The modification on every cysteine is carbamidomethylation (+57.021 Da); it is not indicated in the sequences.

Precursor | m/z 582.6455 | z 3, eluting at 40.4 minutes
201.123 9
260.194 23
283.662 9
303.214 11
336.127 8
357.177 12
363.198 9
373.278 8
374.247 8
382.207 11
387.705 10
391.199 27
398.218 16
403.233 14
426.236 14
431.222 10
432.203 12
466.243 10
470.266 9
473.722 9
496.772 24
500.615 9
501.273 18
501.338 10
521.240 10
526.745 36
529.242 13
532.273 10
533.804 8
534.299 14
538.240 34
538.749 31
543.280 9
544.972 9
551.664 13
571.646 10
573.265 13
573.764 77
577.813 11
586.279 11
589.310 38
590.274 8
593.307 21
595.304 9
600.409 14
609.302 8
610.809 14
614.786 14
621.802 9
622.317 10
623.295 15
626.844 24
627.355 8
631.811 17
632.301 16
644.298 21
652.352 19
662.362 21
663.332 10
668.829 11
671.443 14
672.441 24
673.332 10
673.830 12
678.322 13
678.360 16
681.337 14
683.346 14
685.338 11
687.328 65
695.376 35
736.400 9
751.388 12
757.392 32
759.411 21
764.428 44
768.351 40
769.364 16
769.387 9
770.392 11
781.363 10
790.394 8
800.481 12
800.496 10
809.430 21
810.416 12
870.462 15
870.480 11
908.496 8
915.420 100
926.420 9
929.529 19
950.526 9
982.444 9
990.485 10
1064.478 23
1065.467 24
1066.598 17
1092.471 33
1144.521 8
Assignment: DLQHVSHEEAVQILK
P(correct): 99%
Modified residues: none; Matched intensity: 29%; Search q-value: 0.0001; Observed mass: 1744.915 Da
Ion assignments:
573.764  b10++
687.328  b12++
695.376  y12++
538.240  b9++
626.844  y11++
260.194  y2
593.307  b5
759.411  y13++
929.529  y8
1066.598  y9
623.295  b11++
614.786  b11-NH3++
600.409  y5
671.443  y6
678.322  b12-H2O++
529.242  b9-H2O++
800.481  y7
357.177  b3
501.338  y4
473.722  b8++
201.123  a2
373.278  y3
533.804  y9++

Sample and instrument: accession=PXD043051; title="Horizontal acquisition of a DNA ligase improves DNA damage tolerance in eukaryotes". The sample was taken from Adineta vaga. Conditions of this sample: material: whole animal soluble protein extract. Enzyme used for proteolysis: trypsin. Data acquired on timsTOF Pro.